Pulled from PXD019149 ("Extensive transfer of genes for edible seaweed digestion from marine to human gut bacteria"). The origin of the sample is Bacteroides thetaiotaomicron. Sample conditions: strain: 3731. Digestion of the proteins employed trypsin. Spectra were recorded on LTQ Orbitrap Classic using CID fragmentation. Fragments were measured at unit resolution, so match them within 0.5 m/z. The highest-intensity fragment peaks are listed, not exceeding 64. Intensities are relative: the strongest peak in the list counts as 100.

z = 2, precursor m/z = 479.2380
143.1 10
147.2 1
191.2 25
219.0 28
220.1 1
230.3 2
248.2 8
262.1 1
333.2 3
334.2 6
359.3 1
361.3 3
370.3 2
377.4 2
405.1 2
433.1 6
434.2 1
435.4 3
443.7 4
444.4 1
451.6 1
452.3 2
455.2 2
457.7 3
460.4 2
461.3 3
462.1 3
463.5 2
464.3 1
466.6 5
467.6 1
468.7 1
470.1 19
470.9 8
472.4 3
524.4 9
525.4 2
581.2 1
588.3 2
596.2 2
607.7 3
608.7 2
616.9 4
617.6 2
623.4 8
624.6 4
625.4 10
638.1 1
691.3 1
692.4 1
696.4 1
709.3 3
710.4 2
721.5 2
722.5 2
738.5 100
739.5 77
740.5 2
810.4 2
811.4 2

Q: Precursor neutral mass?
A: Using (m/z − 1.00728) × 2, the mass is 956.461 Da.

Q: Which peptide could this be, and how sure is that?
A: AFNFTETK - 0.99

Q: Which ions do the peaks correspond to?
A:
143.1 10 n/a
147.2 1 n/a
191.2 25 a2
219.0 28 b2
220.1 1 n/a
230.3 2 n/a
248.2 8 y2
262.1 1 n/a
333.2 3 b3
334.2 6 n/a
359.3 1 n/a
361.3 3 n/a
370.3 2 y6 2+
377.4 2 n/a
405.1 2 n/a
433.1 6 n/a
434.2 1 n/a
435.4 3 n/a
443.7 4 n/a
444.4 1 n/a
451.6 1 n/a
452.3 2 a4
455.2 2 n/a
457.7 3 n/a
460.4 2 y4-H2O
461.3 3 y4-NH3
462.1 3 n/a
463.5 2 n/a
464.3 1 n/a
466.6 5 n/a
467.6 1 n/a
468.7 1 n/a
470.1 19 precursor-H2O 2+
470.9 8 n/a
472.4 3 n/a
524.4 9 n/a
525.4 2 n/a
581.2 1 n/a
588.3 2 n/a
596.2 2 n/a
607.7 3 n/a
608.7 2 n/a
616.9 4 n/a
617.6 2 n/a
623.4 8 n/a
624.6 4 n/a
625.4 10 y5
638.1 1 n/a
691.3 1 n/a
692.4 1 n/a
696.4 1 n/a
709.3 3 n/a
710.4 2 n/a
721.5 2 n/a
722.5 2 n/a
738.5 100 n/a
739.5 77 n/a
740.5 2 n/a
810.4 2 n/a
811.4 2 b7

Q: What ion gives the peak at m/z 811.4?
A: m/z 811.4 is identified as b7, representing the first 7 residues (AFNFTET), charge 1+.

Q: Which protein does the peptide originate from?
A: DNA-binding response regulator (DW011_07820, A0A415M2E7), residues 124 to 131 (other genes whose proteins hold it: 1).